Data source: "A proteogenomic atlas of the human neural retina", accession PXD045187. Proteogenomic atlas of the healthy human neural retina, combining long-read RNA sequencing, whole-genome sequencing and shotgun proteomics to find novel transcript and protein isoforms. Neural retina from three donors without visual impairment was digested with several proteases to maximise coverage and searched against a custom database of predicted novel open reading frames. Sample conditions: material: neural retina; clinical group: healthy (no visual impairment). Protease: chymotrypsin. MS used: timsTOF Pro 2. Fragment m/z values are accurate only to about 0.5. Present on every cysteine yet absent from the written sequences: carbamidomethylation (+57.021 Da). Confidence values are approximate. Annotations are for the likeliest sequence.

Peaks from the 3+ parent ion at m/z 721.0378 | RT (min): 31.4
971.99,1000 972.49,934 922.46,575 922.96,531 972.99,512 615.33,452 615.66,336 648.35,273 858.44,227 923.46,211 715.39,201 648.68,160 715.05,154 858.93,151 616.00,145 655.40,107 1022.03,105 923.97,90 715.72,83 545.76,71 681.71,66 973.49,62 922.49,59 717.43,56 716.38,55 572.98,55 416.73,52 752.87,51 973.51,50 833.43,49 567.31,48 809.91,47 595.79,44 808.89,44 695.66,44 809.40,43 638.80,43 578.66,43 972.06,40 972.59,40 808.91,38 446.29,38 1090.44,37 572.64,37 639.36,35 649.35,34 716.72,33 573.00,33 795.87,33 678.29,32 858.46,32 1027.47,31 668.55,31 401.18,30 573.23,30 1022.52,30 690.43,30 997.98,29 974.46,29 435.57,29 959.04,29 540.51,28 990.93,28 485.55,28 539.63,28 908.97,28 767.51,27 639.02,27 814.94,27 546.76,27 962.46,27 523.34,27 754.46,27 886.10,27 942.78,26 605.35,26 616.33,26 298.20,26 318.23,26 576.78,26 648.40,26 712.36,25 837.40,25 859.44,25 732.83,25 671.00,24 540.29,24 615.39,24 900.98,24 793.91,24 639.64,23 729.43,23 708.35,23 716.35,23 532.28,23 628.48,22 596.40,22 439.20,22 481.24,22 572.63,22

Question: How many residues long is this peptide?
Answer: Peptide length = 20 residues.

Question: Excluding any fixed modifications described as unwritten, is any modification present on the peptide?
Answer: Negative.

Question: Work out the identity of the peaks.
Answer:
mz,ion
922.46,b17++
615.66,b17+++
971.99,b18++ +V
648.68,b18+++
1022.03,b19++ or y19-H2O++
715.39,p-H2O+++

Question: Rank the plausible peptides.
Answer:
1. TSADRETAEEVSARIVQVVT - 0.98

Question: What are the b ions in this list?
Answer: b17 and b18.

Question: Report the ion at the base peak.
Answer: Identity of m/z 971.99: b18++ - the first 18 residues (TSADRETAEEVSARIVQV), charge 2+.

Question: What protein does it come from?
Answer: Microtubule-associated protein 2 (MAP2, P11137), residues 80 to 99.